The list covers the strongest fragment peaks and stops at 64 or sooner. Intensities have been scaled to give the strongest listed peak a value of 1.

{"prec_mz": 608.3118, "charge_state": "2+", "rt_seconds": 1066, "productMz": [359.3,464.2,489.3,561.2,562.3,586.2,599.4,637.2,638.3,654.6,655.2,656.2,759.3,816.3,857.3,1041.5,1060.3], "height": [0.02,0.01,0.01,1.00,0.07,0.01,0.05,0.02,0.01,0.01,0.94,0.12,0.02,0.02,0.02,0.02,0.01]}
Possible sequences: {"[+229.1629]-ESDPTGPQR": "99%"}
Mods: a TMT 6/10/11-plex tag on the N-terminus | Chemical formula: C47[13C]4H83N14[15N]O19 | Calculated monoisotopic mass: 1214.6094 Da | Share of listed intensity explained: 95% | Bond coverage: 4 of 8 | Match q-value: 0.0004 | Protein match: Tau-tubulin kinase 1 (Ttbk1, Q6PCN3) | Precursor neutral mass: 1214.609 Da | Stretches of unproven order: E1-D3, P4-T5, P7-Q8
Labelled peaks: b3 at 561.2 | y6 at 655.2 | y6 isotope at 656.2 | b3 isotope at 562.3 | precursor-H2O^2 at 599.4 | b6 at 816.3 | b5 at 759.3 | b8 at 1041.5

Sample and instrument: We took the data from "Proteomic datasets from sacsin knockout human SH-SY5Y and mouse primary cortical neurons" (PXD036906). Organism(s): Mus musculus. Protein digestion was performed with trypsin. MS2 fragmentation method: CID. Expect fragment mass errors of up to 0.5 m/z.